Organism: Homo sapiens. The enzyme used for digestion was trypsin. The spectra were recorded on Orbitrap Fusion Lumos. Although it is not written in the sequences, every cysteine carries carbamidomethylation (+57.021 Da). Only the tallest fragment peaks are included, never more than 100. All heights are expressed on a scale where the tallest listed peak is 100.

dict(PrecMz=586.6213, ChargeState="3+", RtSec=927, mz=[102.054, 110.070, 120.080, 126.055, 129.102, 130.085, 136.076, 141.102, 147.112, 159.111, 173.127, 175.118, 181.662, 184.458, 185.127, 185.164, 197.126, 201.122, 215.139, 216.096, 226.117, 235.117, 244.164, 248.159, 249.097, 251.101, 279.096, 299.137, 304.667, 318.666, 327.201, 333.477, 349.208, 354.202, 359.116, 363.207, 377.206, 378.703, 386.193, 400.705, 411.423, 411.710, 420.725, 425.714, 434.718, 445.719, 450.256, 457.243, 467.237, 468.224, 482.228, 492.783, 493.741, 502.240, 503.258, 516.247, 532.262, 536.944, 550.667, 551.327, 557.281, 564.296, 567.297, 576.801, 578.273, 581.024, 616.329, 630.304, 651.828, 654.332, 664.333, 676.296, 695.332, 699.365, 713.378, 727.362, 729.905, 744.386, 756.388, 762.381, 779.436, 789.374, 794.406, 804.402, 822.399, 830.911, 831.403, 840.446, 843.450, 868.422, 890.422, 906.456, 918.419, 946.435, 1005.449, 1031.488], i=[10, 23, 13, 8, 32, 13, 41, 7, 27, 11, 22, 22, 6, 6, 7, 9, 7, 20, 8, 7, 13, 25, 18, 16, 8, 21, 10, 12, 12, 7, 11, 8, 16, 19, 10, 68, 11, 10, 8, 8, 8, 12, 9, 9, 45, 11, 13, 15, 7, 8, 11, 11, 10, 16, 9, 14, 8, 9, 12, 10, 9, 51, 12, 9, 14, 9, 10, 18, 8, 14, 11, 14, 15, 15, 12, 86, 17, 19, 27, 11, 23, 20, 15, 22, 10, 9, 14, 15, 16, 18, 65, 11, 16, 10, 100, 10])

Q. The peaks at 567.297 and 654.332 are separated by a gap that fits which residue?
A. The residue mass of serine (S) is 87.032, which matches the gap of 87.035.

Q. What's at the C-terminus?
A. The residue is lysine (K).

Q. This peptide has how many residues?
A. 15 residues long.

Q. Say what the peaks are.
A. 147.11 y1 +K; 248.16 y2 +T; 349.21 y3 +T; 450.26 y4 +T; 564.30 y5 +N; 727.36 y6 +Y; 890.42 y7 +Y; 445.72 y7 2+; 1005.45 y8 +D; 762.38 y13 2+; 830.91 y14 2+ +H; 235.12 b2 +PH; 363.21 b3 +K; 567.30 b5 +GF; 654.33 b6 +S; 377.21 b7 2+ +V; 868.42 b8 +D; 434.72 b8 2+; 1031.49 b9 +Y; 516.25 b9 2+; 129.10 y1-H2O; 130.09 y1-NH3; 822.40 y14-NH3 2+; 318.67 b6-H2O 2+; 425.71 b8-H2O 2+; 216.10 int. NT; 251.10 int. DY-CO; 279.10 int. DY; 110.07 immonium H; 120.08 immonium F; 136.08 immonium Y

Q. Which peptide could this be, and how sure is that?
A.
1. PHKGFSVDYYNTTTK (0.99)

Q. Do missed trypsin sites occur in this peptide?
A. 1, after K3.